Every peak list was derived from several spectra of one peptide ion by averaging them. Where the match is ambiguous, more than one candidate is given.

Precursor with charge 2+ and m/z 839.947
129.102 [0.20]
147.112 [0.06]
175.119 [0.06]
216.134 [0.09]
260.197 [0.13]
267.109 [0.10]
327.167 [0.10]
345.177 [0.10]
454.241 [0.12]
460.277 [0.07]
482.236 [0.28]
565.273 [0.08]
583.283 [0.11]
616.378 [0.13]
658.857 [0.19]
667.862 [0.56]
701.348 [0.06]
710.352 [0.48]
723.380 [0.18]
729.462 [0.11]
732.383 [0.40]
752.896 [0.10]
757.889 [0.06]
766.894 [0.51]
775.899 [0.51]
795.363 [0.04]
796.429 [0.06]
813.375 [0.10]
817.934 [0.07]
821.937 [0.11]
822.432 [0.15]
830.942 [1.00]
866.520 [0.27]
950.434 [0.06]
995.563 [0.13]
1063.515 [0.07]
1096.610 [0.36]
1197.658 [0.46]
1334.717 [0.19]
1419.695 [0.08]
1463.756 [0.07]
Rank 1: SKEHTTEHLRAELK
Match probability: 0.99
Not ruled out: none found
Molecular formula: C71H119N23O24
Calculated mass: 1677.8798 Da
Intensity explained: 88%
Organism: Escherichia coli
Order not shown by the fragments: A11-E12
Marked peaks: prec-H2O++ = 830.94, y11++ = 667.86, b13++ = 766.89, b12++ = 710.35, y10+ = 1197.66, y12++ = 732.38, y9+ = 1096.61, b4+ = 482.24, y7+ = 866.52, y1-H2O+ = 129.10, y11+ = 1334.72, y11-H2O++ = 658.86, y12-H2O++ = 723.38, y8+ = 995.56, y5+ = 616.38, y2+ = 260.20, a4+ = 454.24, y6+ = 729.46, b5+ = 583.28, b3-H2O+ = 327.17, int(EH) = 267.11, b3+ = 345.18, b7+ = 813.38, b2+ = 216.13, b12+ = 1419.70, b5-H2O+ = 565.27, y12+ = 1463.76, b9+ = 1063.52, y4+ = 460.28, b13-H2O++ = 757.89, y1+ = 147.11, b12-H2O++ = 701.35, b8+ = 950.43, y13++ = 796.43, b7-H2O+ = 795.36

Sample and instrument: Sample: Escherichia coli. Which fragmentation method? HCD.